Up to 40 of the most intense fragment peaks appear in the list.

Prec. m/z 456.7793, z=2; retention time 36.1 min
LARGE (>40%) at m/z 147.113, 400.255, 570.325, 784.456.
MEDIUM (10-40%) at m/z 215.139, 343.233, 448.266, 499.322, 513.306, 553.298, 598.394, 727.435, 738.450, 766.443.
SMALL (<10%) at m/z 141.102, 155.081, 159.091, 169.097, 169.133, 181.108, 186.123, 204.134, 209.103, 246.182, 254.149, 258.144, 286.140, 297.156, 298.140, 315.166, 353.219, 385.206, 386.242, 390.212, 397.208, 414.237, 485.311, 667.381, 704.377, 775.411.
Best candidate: KGDIVGPVK
Reliability: 40%
Could also be: KGDVIGPVK 35%; another sequence or form 25%
These differ by one swap of neighbours.
Observed mass: 911.544 Da
Annotation for the leading candidate: 147.113 -> y1+; 155.081 -> int. GP; 169.097 -> b2-NH3+; 186.123 -> b2+; 246.182 -> y2+; 254.149 -> int. VGP; 286.140 -> int. GDI; 343.233 -> y3+; 353.219 -> int. VGPV; 385.206 -> int. GDIV; 386.242 -> a4+; 397.208 -> b4-NH3+; 400.255 -> y4+; 414.237 -> b4+; 448.266 -> prec-NH3++; 485.311 -> a5+; 499.322 -> y5+; 513.306 -> b5+; 553.298 -> b6-NH3+; 570.325 -> b6+; 667.381 -> b7+; 727.435 -> y7+; 738.450 -> a8+; 766.443 -> b8+; 784.456 -> y8+

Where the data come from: Conditions of this sample: organism: Methanomassiliicoccus luminyensis; strain: DSM 25720; material: cells; extract: whole cell extract; time: 10 days growth. Peptides were produced with trypsin as the protease. Instrument = Q Exactive; fragmentation = HCD.